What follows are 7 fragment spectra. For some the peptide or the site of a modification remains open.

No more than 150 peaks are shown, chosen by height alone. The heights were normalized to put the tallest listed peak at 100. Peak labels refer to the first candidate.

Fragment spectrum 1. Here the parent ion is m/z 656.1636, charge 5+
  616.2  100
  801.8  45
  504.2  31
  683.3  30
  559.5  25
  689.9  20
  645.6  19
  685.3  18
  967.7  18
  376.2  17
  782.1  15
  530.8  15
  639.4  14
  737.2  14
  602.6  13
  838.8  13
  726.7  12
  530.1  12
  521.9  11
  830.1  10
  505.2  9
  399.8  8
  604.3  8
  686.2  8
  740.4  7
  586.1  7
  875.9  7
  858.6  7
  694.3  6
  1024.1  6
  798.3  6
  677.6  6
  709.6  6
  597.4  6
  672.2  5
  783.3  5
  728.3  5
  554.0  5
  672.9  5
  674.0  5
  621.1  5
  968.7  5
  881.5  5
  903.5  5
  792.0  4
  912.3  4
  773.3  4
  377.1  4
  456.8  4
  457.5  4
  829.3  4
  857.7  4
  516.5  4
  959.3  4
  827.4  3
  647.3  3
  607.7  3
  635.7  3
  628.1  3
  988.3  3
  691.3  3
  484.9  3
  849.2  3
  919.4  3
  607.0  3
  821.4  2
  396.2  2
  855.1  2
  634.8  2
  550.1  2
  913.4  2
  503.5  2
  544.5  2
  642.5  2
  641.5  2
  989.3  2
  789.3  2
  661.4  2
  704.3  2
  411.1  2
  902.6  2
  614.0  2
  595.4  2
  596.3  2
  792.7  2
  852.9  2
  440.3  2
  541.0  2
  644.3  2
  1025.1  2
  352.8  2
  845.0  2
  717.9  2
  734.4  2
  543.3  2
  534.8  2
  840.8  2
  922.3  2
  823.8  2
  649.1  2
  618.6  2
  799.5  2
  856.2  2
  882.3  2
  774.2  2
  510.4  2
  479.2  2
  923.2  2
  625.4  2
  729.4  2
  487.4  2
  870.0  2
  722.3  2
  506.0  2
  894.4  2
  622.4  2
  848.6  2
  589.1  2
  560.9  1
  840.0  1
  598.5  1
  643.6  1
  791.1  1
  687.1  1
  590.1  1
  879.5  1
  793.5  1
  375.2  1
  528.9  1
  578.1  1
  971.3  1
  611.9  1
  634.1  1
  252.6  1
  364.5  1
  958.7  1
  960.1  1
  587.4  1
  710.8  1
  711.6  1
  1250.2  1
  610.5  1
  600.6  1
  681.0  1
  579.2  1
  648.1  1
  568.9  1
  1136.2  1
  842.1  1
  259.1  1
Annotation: y1 at 376.2; y2 at 504.2; y4 at 704.3; y9^2 at 616.2; y11^2 at 737.2; y12^2 at 801.8; b4 at 685.3; b5 at 798.3; b5^2 at 399.8; b6 at 912.3; b11^2 at 782.1; b12^2 at 838.8; b14^2 at 967.7; y1 M+1 at 377.1; y2 M+1 at 505.2; b4 M+1 at 686.2; b5 M+1 at 799.5; b6 M+1 at 913.4
ID: (tmt)-NLEVLNFFNNQIEELPTQISSLQK(tmt) - 99%

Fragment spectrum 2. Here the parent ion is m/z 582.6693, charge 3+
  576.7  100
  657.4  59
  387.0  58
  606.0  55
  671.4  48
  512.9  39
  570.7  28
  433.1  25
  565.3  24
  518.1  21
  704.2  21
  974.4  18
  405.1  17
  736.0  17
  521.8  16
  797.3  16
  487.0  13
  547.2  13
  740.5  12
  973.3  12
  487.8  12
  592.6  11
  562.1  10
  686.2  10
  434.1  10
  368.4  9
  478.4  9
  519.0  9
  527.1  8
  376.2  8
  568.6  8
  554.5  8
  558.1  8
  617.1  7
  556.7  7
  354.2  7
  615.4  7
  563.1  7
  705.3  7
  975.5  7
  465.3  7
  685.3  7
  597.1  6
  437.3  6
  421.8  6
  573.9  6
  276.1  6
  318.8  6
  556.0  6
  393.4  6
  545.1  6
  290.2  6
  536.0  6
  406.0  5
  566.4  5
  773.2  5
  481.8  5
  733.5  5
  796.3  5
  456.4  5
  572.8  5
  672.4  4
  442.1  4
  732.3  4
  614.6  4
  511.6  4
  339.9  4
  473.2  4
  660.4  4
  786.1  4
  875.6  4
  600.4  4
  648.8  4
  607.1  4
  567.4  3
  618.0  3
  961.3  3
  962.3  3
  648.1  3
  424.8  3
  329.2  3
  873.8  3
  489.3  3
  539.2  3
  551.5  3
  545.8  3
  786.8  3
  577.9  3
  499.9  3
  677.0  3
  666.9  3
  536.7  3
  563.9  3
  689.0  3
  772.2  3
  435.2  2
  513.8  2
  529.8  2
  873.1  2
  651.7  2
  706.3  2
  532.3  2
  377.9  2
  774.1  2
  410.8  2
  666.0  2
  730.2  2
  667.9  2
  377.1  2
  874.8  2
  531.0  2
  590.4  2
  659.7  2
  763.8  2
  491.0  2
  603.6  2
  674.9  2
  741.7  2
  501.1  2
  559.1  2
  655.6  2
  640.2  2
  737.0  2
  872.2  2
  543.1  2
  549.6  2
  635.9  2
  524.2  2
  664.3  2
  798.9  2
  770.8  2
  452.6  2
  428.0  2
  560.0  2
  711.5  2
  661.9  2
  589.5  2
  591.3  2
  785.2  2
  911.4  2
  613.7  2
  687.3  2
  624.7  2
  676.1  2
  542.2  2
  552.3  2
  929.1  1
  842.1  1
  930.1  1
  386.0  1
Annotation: y2 at 276.1; y3 at 405.1; y4 at 518.1; y6 at 704.2; b4 at 657.4; b8^2 at 521.8; b9^2 at 565.3; b11^2 at 671.4; b12^2 at 736.0; y6-H2O at 686.2; b8-H2O^2 at 512.9; b10-H2O^2 at 606.0; parent-H2O^3 at 576.7; y3 M+1 at 406.0; y4 M+1 at 519.0; y6-H2O M+1 at 687.3; y6 M+1 at 705.3
ID: (tmt)-LSQVQGSLSVLETR - 99%

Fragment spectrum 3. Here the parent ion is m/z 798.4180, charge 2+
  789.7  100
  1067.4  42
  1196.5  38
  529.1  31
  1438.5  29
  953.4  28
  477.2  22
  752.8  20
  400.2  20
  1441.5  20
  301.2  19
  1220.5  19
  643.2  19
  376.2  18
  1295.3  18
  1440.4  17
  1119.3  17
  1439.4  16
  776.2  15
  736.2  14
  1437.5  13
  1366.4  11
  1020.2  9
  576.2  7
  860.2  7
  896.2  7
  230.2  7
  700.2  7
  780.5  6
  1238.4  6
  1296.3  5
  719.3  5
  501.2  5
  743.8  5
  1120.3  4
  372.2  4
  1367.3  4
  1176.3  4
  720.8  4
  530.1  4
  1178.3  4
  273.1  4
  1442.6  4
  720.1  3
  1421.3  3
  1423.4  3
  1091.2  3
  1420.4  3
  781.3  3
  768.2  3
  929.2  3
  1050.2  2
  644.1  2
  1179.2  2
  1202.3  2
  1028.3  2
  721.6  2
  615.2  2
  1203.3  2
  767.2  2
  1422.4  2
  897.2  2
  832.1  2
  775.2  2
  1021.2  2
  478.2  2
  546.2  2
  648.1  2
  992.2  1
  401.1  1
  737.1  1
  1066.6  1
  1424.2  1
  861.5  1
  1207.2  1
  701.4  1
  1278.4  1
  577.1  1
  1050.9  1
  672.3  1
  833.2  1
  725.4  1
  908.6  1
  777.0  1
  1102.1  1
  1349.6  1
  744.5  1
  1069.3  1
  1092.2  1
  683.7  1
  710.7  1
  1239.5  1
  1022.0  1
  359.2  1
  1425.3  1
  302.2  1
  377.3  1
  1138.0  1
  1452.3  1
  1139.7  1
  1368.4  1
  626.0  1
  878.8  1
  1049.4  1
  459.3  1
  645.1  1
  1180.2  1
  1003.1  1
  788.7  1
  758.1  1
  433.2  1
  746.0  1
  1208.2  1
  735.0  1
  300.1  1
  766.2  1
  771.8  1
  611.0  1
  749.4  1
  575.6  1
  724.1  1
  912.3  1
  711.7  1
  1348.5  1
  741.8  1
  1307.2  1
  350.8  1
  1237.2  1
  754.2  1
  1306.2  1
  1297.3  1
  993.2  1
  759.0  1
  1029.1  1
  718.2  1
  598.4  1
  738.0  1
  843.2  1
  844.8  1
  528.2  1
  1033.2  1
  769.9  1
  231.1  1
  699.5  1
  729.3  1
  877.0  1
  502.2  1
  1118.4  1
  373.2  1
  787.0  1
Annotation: y1 at 376.2; y2 at 477.2; y3 at 576.2; y4 at 736.2; y5 at 896.2; y6 at 953.4; y7 at 1067.4; y8 at 1196.5; y9 at 1295.3; b1 at 301.2; b2 at 400.2; b3 at 529.1; b4 at 643.2; b5 at 700.2; b6 at 860.2; b7 at 1020.2; b8 at 1119.3; b9 at 1220.5; y4-NH3 at 719.3; y8-H2O at 1178.3; b9-H2O at 1202.3; a1 at 273.1; a2 at 372.2; a3 at 501.2; a4 at 615.2; parent-H2O^2 at 789.7; y1 M+1 at 377.3; b2 M+1 at 401.1; y2 M+1 at 478.2; b3 M+1 at 530.1; y3 M+1 at 577.1; b4 M+1 at 644.1; y4 M+1 at 737.1; y5 M+1 at 897.2; b7 M+1 at 1021.2; b8 M+1 at 1120.3; y8-H2O M+1 at 1179.2; b9-H2O M+1 at 1203.3; y9 M+1 at 1296.3
ID: (tmt)-AVENGC(cam)C(cam)VTK(tmt) - 99%

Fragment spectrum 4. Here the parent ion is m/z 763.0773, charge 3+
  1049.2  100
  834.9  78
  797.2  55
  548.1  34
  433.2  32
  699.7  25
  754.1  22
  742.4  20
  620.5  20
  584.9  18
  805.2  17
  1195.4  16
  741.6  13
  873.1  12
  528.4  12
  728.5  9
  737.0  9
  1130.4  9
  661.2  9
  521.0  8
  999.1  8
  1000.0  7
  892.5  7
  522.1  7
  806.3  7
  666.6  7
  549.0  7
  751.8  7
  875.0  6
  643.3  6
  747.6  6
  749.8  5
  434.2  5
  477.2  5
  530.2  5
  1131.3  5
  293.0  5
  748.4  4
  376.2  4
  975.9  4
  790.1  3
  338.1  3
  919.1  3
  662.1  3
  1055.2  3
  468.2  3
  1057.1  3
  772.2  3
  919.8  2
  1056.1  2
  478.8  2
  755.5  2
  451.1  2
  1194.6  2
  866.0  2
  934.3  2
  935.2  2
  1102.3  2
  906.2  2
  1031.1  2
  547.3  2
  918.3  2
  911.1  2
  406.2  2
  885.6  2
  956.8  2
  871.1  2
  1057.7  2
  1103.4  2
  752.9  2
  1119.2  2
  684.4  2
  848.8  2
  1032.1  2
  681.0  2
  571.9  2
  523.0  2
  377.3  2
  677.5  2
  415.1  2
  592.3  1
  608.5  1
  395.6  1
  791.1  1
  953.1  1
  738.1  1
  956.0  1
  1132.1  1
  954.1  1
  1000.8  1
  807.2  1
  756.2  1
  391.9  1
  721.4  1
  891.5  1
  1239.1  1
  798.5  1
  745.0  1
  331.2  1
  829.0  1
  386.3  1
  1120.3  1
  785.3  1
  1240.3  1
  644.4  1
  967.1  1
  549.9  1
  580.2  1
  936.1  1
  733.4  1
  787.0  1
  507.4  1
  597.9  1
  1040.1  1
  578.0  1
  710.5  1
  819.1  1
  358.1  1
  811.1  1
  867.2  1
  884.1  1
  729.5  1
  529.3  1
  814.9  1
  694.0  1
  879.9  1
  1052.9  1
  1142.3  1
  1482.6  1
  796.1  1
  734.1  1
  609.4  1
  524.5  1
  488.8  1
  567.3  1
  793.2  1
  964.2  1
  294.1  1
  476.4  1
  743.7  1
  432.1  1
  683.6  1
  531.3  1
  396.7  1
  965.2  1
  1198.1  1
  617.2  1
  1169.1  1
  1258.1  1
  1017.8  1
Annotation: y2 at 338.1; y7 at 805.2; y8 at 934.3; y12^2 at 666.6; y14^2 at 797.2; b7^2 at 528.4; b8^2 at 584.9; b9^2 at 620.5; b11^2 at 742.4; b15^2 at 919.1; b17^2 at 1057.1; y3-H2O at 433.2; y7 M+1 at 806.3
ID: (tmt)-FTESVYVLANEPSVALYR - 90%

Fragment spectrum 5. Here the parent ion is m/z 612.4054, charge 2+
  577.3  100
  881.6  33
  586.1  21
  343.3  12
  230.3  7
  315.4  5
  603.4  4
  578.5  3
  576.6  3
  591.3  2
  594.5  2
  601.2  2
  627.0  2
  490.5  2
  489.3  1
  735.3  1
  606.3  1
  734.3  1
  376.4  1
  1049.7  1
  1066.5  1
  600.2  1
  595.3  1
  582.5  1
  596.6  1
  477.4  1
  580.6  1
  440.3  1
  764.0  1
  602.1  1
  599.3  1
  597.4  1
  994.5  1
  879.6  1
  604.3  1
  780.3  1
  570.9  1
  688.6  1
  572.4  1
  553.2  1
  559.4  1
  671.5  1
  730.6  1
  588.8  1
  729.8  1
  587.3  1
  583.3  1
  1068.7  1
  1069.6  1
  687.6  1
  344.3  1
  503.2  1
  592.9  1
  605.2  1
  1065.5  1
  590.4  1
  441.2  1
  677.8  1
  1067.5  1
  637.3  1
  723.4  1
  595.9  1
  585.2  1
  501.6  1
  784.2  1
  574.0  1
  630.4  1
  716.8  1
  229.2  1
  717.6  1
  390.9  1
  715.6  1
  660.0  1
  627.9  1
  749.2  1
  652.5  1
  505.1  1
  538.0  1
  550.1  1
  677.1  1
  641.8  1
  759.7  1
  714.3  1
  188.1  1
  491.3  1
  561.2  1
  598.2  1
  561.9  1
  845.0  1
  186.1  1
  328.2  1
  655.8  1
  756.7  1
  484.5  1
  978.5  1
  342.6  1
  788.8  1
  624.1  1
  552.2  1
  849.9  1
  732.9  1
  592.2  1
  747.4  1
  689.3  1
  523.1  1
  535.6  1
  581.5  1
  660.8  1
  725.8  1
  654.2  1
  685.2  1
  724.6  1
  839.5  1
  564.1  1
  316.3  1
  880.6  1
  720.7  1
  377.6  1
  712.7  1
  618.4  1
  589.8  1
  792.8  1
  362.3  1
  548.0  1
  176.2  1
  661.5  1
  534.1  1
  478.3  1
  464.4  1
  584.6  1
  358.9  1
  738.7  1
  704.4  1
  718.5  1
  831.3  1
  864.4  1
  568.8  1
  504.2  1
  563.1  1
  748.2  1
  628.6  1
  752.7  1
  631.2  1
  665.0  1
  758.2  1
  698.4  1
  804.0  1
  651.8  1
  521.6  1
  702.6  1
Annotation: y9 at 881.6; b1 at 343.3; a1 at 315.4; parent-H2O^2 at 603.4
ID: (tmt)-IPIVAGVVAR - 60%; alternatively something unlisted - 40%

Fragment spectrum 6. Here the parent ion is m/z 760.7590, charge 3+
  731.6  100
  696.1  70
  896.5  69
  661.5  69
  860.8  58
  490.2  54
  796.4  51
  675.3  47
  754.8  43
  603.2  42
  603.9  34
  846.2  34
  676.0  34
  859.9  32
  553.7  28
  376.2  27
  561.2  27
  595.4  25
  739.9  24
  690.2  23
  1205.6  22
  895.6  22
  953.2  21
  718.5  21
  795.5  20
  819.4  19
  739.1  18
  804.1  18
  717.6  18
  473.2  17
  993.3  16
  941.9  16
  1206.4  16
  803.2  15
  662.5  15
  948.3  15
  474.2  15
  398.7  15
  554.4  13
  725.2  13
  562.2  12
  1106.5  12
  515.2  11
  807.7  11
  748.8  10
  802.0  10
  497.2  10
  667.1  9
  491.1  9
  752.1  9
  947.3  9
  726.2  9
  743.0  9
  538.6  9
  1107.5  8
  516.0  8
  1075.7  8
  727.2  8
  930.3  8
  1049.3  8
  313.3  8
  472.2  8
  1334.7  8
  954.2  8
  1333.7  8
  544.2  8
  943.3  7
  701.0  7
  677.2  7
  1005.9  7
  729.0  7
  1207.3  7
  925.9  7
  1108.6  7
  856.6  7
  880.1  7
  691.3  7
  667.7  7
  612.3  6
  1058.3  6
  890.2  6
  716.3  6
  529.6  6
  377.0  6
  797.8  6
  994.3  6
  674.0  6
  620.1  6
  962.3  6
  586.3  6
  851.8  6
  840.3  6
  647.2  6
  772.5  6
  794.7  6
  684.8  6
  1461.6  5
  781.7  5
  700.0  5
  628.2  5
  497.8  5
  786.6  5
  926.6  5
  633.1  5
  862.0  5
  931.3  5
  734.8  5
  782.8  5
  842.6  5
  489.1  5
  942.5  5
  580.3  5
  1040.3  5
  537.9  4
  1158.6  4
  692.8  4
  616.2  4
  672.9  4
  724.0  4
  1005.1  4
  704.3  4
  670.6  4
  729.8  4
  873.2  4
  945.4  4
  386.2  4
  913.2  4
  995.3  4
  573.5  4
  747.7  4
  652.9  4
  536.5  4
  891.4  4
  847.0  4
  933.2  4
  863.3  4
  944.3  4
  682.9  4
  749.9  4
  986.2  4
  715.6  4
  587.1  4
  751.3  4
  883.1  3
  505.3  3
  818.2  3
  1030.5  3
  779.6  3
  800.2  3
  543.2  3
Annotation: y1 at 376.2; y2 at 490.2; y3 at 561.2; y4 at 690.2; y5 at 819.4; y7 at 947.3; y8^2 at 538.6; b6 at 993.3; b7 at 1106.5; b8 at 1205.6; b8^2 at 603.2; b10^2 at 696.1; b11 at 1461.6; b11^2 at 731.6; b12^2 at 796.4; b13^2 at 860.8; y2-NH3 at 473.2; y3-H2O at 543.2; y3-NH3 at 544.2; y12-H2O^2 at 748.8; parent-H2O^3 at 754.8; y1 M+1 at 377.0; y2 M+1 at 491.1; y3 M+1 at 562.2; y4 M+1 at 691.3; b6 M+1 at 994.3; b7 M+1 at 1107.5; b8 M+1 at 1206.4
ID: (tmt)-EIFFNILVQGAEEANK(tmt) - 99%

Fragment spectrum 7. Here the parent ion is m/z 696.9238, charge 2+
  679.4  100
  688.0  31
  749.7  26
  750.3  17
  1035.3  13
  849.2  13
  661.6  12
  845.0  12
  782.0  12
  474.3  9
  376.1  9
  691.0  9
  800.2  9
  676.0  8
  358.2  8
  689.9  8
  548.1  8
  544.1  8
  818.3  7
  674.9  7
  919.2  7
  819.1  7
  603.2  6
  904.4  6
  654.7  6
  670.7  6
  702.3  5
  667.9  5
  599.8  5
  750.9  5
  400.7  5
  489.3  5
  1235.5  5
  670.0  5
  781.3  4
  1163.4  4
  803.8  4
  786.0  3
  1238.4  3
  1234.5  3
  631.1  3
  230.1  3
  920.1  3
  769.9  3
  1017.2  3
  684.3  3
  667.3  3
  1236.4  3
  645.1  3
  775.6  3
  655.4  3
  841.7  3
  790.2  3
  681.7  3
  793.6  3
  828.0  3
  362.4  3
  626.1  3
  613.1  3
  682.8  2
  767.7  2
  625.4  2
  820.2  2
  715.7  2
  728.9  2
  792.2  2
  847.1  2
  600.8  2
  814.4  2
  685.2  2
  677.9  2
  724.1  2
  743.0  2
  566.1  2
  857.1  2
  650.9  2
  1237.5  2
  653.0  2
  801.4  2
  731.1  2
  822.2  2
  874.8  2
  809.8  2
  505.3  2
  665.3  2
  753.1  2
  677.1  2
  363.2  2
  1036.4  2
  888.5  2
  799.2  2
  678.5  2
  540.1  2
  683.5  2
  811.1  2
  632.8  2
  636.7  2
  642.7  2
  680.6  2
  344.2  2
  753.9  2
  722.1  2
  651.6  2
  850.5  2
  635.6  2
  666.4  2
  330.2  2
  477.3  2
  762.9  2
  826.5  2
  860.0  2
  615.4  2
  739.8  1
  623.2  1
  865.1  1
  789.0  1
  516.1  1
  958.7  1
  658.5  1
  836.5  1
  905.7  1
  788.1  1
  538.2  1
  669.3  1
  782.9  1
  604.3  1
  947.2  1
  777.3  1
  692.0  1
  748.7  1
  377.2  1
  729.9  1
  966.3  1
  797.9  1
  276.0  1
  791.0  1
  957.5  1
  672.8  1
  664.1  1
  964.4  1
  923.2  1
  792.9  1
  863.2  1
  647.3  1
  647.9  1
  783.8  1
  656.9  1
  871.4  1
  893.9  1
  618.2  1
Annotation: y1 at 376.1; y2 at 489.3; y3 at 603.2; y4 at 702.3; y5 at 849.2; y6 at 1035.3; b2 at 544.1; b3 at 691.0; b4 at 790.2; b5 at 904.4; parent-H2O^2 at 688.0; y1 M+1 at 377.2; y3 M+1 at 604.3; b3 M+1 at 692.0; b4 M+1 at 791.0; y6 M+1 at 1036.4
ID: (tmt)-QWFVNLK(tmt) - 99%

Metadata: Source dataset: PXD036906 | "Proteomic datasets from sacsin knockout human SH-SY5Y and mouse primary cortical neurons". The sample is from Mus musculus. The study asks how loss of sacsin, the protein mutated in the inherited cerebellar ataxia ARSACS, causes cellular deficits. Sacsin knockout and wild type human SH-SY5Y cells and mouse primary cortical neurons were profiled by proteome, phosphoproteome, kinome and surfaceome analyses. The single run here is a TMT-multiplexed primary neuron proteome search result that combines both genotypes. Lysates acetone precipitated, reduced, alkylated, trypsin digested, TMT labelled and mixed, high pH reversed-phase fractionated into 24 concatenated fractions; nanoLC C18 on Orbitrap Fusion Lumos in SPS-MS3 mode. Peptides were produced with trypsin as the protease. Dissociation method: CID. Fragment m/z values are accurate only to about 0.5.